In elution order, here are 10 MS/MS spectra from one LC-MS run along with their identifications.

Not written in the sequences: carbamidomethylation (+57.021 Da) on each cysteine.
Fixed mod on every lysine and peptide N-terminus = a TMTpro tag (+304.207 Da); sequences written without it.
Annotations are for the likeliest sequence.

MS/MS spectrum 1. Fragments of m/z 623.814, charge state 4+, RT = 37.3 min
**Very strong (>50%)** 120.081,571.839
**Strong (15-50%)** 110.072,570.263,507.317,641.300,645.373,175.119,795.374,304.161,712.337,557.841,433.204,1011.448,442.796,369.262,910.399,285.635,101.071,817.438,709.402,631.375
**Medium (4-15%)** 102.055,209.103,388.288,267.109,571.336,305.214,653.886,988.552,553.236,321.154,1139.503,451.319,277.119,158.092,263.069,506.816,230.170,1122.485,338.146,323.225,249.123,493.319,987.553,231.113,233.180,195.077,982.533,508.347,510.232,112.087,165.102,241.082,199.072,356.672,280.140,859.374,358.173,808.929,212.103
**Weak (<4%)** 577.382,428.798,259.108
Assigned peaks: 175.12 y1, 304.16 y2, 433.20 y3, 570.26 y4, 285.64 y4²⁺, 641.30 y5, 321.15 y5²⁺, 712.34 y6, 356.67 y6²⁺, 859.37 y7, 369.26 b1²⁺, 442.80 b2²⁺, 507.32 b3²⁺, 571.84 b4²⁺, 645.37 b5²⁺, 709.40 b6²⁺, 817.44 b8²⁺, 158.09 y1-NH3, 553.24 y4-NH3, 277.12 y4-NH3²⁺, 795.37 y7-CH4SO, 910.40 y8-CH4SO, 1011.45 y9-CH4SO, 1139.50 y10-CH4SO, 808.93 b8-NH3²⁺, 209.10 internal-AH, 263.07 internal-DM(+15.99), 267.11 internal-HE, 280.14 internal-AAH, 338.15 internal-AHE, 101.07 Imm-Q, 102.06 Imm-E, 110.07 Imm-H, 112.09 Imm-R-NH3, 120.08 Imm-F, 305.21 intact tag
Putative peptide: KFEEFQTDM(+15.99)AAHEER
Reliability: confident, 99%
Alternative assignments: none
Monoisotopic mass: 2491.2299 Da; Intensity explained: 82%; Species: Homo sapiens

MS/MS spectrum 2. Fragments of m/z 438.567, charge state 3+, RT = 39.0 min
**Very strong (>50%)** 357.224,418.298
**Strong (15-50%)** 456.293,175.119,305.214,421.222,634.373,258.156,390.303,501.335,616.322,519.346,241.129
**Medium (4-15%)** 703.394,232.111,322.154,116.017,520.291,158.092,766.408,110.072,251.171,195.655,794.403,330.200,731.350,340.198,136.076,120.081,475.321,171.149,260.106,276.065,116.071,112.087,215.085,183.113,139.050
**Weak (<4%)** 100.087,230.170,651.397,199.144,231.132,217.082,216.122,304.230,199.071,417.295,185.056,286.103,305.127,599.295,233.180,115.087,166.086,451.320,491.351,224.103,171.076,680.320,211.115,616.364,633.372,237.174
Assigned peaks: 175.12 y1, 322.15 y2, 421.22 y3, 211.12 y3²⁺, 520.29 y4, 680.32 y5, 418.30 b1, 519.35 b2, 634.37 b3, 794.40 b4, 158.09 y1-NH3, 258.16 y2-CH4SO, 305.13 y2-NH3, 357.22 y3-CH4SO, 456.29 y4-CH4SO, 616.32 y5-CH4SO, 731.35 y6-CH4SO, 501.34 b2-H2O, 616.36 b3-H2O, 390.30 a1, 491.35 a2, 766.41 a4, 112.09 Imm-R-NH3, 305.21 intact tag
Putative peptide: LTDCVVM(+15.99)R
Reliability: confident, 99%
Alternative assignments: none
Monoisotopic mass: 1312.6804 Da; Intensity explained: 73%

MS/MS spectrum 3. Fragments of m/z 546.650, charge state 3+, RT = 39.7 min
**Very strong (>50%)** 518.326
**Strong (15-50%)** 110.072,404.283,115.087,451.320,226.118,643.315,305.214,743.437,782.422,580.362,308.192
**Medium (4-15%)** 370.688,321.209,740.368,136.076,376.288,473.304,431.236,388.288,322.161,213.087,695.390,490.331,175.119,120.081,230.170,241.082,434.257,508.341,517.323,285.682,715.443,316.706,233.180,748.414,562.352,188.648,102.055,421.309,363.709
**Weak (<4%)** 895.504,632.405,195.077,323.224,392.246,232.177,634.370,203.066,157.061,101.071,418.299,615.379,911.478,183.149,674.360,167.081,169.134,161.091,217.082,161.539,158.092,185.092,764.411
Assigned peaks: 451.32 y1, 580.36 y2, 695.39 y3, 782.42 y4, 895.50 y5, 404.28 b1, 518.33 b2, 615.38 b3, 743.44 b4, 562.35 y2-H2O, 764.41 y4-H2O, 376.29 a1, 490.33 a2, 715.44 a4, 101.07 Imm-Q, 102.06 Imm-E, 305.21 intact tag
Putative peptide: VNPQISDEK
Reliability: confident, 99%
Alternative assignments: none
Monoisotopic mass: 1636.9281 Da; Intensity explained: 43%; Species: Homo sapiens

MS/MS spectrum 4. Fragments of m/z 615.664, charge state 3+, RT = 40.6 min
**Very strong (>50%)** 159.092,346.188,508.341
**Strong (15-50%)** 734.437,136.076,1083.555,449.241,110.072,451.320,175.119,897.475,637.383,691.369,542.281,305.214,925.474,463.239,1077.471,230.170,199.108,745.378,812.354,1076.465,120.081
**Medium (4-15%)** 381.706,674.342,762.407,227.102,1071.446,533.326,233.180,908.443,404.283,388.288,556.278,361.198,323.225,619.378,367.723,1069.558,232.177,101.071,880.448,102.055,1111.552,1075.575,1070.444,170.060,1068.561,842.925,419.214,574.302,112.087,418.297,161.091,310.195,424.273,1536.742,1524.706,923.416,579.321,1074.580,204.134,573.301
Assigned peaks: 451.32 y1, 508.34 y2, 637.38 y3, 734.44 y4, 367.72 y4²⁺, 691.37 b3, 346.19 b3²⁺, 762.41 b4, 381.71 b4²⁺, 925.47 b5, 463.24 b5²⁺, 1111.55 b6, 556.28 b6²⁺, 619.38 y3-H2O, 674.34 b3-NH3, 745.38 b4-NH3, 908.44 b5-NH3, 897.48 a5, 1083.56 a6, 199.11 internal-PE-CO, 227.10 internal-PE, 102.06 Imm-E, 112.09 Imm-R-NH3, 136.08 Imm-Y, 159.09 Imm-W, 305.21 intact tag
Putative peptide: RDDAYWPEGK
Reliability: confident, 99%
Alternative assignments: none
Monoisotopic mass: 1843.9714 Da; Intensity explained: 60%; Species: Homo sapiens

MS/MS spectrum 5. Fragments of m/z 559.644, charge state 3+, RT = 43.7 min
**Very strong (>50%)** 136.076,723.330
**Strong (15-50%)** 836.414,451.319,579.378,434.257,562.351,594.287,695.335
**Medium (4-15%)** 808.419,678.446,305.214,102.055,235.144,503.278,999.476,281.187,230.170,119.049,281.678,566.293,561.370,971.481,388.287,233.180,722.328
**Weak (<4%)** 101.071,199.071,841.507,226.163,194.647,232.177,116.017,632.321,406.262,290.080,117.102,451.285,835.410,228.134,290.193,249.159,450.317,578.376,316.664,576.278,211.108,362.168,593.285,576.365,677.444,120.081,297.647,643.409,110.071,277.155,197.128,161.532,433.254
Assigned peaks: 451.32 y1, 226.16 y1²⁺, 579.38 y2, 290.19 y2²⁺, 678.45 y3, 841.51 y4, 434.26 b1, 594.29 b2, 723.33 b3, 836.41 b4, 999.48 b5, 561.37 y2-H2O, 562.35 y2-NH3, 281.68 y2-NH3²⁺, 576.28 b2-H2O, 406.26 a1, 566.29 a2, 695.34 a3, 808.42 a4, 971.48 a5, 228.13 internal-VQ, 249.16 internal-LY-CO, 277.16 internal-LY, 290.08 internal-CE, 101.07 Imm-Q, 102.06 Imm-E, 136.08 Imm-Y, 305.21 intact tag
Putative peptide: ECELYVQK
Reliability: confident, 99%
Alternative assignments: none
Monoisotopic mass: 1675.9100 Da; Intensity explained: 84%; Species: Homo sapiens

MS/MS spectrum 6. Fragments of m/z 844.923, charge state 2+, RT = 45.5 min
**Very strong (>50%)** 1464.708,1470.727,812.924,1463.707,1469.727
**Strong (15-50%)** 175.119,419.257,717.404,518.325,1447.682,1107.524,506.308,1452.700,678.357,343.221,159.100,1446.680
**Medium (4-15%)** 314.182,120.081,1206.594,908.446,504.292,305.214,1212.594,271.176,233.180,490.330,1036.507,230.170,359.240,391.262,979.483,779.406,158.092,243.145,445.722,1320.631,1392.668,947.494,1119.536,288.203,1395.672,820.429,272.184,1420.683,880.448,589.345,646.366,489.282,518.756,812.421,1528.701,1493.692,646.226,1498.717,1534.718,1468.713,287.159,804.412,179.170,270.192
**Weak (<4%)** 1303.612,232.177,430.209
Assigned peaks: 175.12 y1, 288.20 y2, 359.24 y3, 506.31 y4, 419.26 b1, 518.33 b2, 678.36 b3, 779.41 b4, 908.45 b5, 979.48 b6, 1036.51 b7, 158.09 y1-NH3, 270.19 y2-H2O, 271.18 y2-NH3, 489.28 y4-NH3, 589.35 y5-CH4SO, 646.37 y6-CH4SO, 717.40 y7-CH4SO, 947.49 y9-CH4SO, 1107.52 y10-CH4SO, 1206.59 y11-CH4SO, 1119.54 b8-CH4SO, 391.26 a1, 490.33 a2, 880.45 a5, 812.92 precursor-CH4SO²⁺, 120.08 Imm-F, 305.21 intact tag
Putative peptide: NVCTEAGM(+15.99)FAIR
Reliability: confident, 99%
Alternative assignments: none
Monoisotopic mass: 1687.8347 Da; Intensity explained: 45%; Species: Homo sapiens

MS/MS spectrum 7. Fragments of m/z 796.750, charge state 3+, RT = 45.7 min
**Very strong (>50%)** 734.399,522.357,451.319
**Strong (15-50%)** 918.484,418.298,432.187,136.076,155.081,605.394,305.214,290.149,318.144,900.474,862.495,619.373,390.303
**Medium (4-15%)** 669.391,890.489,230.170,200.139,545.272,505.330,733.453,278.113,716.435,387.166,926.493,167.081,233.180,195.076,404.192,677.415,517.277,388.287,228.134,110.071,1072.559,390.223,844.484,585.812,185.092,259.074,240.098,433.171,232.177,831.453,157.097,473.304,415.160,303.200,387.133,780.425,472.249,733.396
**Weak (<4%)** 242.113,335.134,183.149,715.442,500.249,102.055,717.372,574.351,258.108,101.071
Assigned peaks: 451.32 y1, 522.36 y2, 669.39 y3, 926.49 y5, 418.30 b1, 505.33 b2, 619.37 b3, 734.40 b4, 831.45 b5, 918.48 b6, 1072.56 b8, 605.39 y3-CH4SO, 733.45 y4-CH4SO, 780.43 y4-NH3, 862.50 y5-CH4SO, 717.37 b4-NH3, 900.47 b6-H2O, 390.30 a1, 890.49 a6, 155.08 internal-PG, 157.10 internal-PS-CO, 167.08 internal-PS-H2O, 185.09 internal-PS, 200.14 internal-NI-CO, 228.13 internal-NI, 240.10 internal-EQ-H2O, 242.11 internal-SPG, 258.11 internal-EQ, 278.11 internal-YN, 318.14 internal-PGY, 335.13 internal-GYN, 432.19 internal-PGYN, 545.27 internal-PGYNI, 101.07 Imm-Q, 102.06 Imm-E, 136.08 Imm-Y, 305.21 intact tag
Putative peptide: ISNDPSPGYNIEQM(+15.99)AK
Reliability: confident, 99%
Alternative assignments: none
Monoisotopic mass: 2387.2288 Da; Intensity explained: 80%; Species: Homo sapiens

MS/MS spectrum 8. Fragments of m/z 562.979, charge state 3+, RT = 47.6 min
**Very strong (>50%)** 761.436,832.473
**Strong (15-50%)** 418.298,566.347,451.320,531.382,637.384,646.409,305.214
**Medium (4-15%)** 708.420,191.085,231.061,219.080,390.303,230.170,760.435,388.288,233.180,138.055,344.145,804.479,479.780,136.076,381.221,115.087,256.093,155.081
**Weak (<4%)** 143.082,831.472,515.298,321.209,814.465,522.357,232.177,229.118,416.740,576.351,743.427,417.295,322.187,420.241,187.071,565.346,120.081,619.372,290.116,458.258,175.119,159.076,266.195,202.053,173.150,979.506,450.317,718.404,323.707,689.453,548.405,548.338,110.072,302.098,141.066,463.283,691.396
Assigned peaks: 451.32 y1, 566.35 y2, 637.38 y3, 708.42 y4, 418.30 b1, 531.38 b2, 646.41 b3, 761.44 b4, 832.47 b5, 979.51 b6, 548.34 y2-H2O, 619.37 y3-H2O, 691.40 y4-NH3, 743.43 b4-H2O, 814.47 b5-H2O, 390.30 a1, 804.48 a5, 115.09 internal-AA-CO, 143.08 internal-AA, 159.08 internal-DA-CO, 187.07 internal-DA, 191.09 internal-AM(+15.99)-CO, 219.08 internal-AM(+15.99), 229.12 internal-LD, 231.06 internal-DD, 290.12 internal-AM(+15.99)A, 302.10 internal-DDA, 344.15 internal-LDD, 305.21 intact tag
Putative peptide: LLDDAM(+15.99)AADK
Reliability: confident, 99%
Alternative assignments: none
Monoisotopic mass: 1685.9155 Da; Intensity explained: 80%; Species: Homo sapiens

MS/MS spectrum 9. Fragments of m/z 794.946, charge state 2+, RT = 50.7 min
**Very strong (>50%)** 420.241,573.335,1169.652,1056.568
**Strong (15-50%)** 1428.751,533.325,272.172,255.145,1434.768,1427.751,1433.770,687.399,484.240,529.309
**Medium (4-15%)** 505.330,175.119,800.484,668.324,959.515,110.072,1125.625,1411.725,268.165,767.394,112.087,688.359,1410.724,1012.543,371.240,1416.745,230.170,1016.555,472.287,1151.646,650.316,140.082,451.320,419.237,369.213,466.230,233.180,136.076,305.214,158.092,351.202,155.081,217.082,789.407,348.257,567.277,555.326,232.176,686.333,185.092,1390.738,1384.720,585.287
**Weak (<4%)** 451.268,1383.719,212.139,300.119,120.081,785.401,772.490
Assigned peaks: 175.12 y1, 272.17 y2, 371.24 y3, 472.29 y4, 573.34 y5, 688.36 y6, 789.41 y7, 959.52 y9, 1056.57 y10, 1169.65 y11, 420.24 b1, 533.33 b2, 687.40 b4, 800.48 b5, 1016.56 b7, 158.09 y1-NH3, 255.15 y2-NH3, 555.33 y5-H2O, 1151.65 y11-H2O, 505.33 a2, 772.49 a5, 155.08 internal-PG, 217.08 internal-TD, 268.17 internal-IPG, 369.21 internal-PGLT, 484.24 internal-PGLTD, 585.29 internal-PGLTDT, 112.09 Imm-R-NH3, 305.21 intact tag
Putative peptide: DIPGLTDTTVPR
Reliability: confident, 99%
Alternative assignments: none
Monoisotopic mass: 1587.8793 Da; Intensity explained: 65%; Species: Homo sapiens

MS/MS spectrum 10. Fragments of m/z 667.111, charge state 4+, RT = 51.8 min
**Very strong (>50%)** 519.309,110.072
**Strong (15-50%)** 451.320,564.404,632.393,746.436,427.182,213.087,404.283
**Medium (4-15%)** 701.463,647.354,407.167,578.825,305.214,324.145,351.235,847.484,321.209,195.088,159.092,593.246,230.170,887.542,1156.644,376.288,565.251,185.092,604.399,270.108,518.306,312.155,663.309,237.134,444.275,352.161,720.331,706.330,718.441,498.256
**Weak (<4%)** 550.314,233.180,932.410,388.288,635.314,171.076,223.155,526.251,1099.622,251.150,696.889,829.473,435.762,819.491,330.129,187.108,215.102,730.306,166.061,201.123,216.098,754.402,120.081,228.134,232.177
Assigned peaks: 451.32 y1, 564.40 y2, 701.46 y3, 351.24 y3²⁺, 887.54 y4, 444.28 y4²⁺, 1099.62 y6, 550.31 y6²⁺, 1156.64 y7, 578.83 y7²⁺, 647.35 y8²⁺, 696.89 y9²⁺, 754.40 y10²⁺, 404.28 b1, 519.31 b2, 632.39 b3, 746.44 b4, 847.48 b5, 435.76 y4-NH3²⁺, 829.47 b5-H2O, 376.29 a1, 604.40 a3, 718.44 a4, 819.49 a5, 185.09 internal-PD-CO, 187.11 internal-DV-CO, 195.09 internal-HG, 213.09 internal-PD, 215.10 internal-DV, 216.10 internal-NT, 223.16 internal-HL-CO, 228.13 internal-IN, 237.13 internal-VH, 251.15 internal-HL, 270.11 internal-GPD, 312.16 internal-PDV, 324.15 internal-WH, 330.13 internal-DVD, 352.16 internal-DVH, 407.17 internal-HGPD, 427.18 internal-PDVD, 526.25 internal-PDVDV, 663.31 internal-PDVDVH, 110.07 Imm-H, 159.09 Imm-W, 305.21 intact tag
Putative peptide: VDINTPDVDVHGPDWHLK
Reliability: confident, 99%
Alternative assignments: none
Monoisotopic mass: 2664.4157 Da; Intensity explained: 88%; Species: Homo sapiens

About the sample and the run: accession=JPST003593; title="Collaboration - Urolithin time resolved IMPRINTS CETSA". Sample: Homo sapiens. Conditions of this sample: strain: HEK293; material: cells; fraction: 8. The proteins had been digested by trypsin. Setup: Q Exactive, HCD.